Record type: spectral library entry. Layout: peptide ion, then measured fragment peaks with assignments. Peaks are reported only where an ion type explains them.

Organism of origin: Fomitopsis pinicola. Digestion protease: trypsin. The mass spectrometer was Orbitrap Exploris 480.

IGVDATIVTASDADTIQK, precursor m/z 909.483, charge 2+
129.102	156	y1-H2O
171.112	150	b2
270.180	131	b3
272.124	270	internal GVD
286.140	130	internal VDA
343.160	239	internal GVDA
385.209	192	b4
489.306	239	y4
539.285	411	b6-H2O
557.291	263	b6
675.367	186	y6
877.425	437	y8
948.464	332	y9
1049.517	813	y10
1148.585	999	y11
1261.664	352	y12
1362.714	342	y13
Confidence in the match: high, 90%

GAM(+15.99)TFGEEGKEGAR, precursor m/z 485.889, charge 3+
120.081	618	imm. F
129.066	380	b2
175.119	891	y1
186.124	202	internal GK
249.090	235	internal M(+15.99)T
303.178	358	y3
309.173	347	y6++
386.203	230	internal KEGA
432.224	300	y4
466.726	751	y9++
540.261	710	y10++
582.266	265	y11-NH3++
590.788	322	y11++
617.340	501	y6
746.375	503	y7
932.452	999	y9
1079.519	242	y10
Confidence in the match: very high, 99%